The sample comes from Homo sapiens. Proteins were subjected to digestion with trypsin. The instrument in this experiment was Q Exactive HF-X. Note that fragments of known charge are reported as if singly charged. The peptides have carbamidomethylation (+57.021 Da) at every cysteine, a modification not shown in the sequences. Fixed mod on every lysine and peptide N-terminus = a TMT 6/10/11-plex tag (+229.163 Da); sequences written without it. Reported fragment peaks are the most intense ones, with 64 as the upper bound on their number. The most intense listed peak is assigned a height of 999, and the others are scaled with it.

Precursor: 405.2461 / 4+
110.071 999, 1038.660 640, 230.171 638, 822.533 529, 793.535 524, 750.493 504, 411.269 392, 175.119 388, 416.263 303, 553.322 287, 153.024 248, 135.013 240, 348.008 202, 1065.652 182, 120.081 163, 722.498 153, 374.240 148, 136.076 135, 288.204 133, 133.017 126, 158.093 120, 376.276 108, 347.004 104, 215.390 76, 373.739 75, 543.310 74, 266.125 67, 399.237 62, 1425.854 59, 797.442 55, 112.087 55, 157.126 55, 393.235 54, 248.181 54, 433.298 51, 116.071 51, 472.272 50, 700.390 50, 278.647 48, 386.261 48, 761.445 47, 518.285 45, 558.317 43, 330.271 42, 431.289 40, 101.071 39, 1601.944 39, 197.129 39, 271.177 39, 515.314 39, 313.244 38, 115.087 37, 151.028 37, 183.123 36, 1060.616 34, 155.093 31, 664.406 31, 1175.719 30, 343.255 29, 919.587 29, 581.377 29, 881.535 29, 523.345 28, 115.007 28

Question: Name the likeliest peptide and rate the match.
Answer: YKAPFHQLR [99%]

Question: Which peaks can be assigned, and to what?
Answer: [(101.071, "Imm-Q"), (110.071, "Imm-H"), (112.087, "Imm-R-NH3"), (120.081, "Imm-F"), (136.076, "Imm-Y"), (158.093, "y1-NH3"), (175.119, "y1"), (230.171, "tag ion"), (266.125, "HQ internal"), (271.177, "y2-NH3"), (288.204, "y2"), (393.235, "b1"), (399.237, "y3-NH3"), (411.269, "b3++"), (416.263, "y3"), (553.322, "y4"), (700.390, "y5"), (722.498, "a2"), (750.493, "b2"), (793.535, "a3"), (797.442, "y6"), (1065.652, "b5"), (1425.854, "b8-H2O")]

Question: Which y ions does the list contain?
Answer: y1, y2, y3, y4, y5 and y6.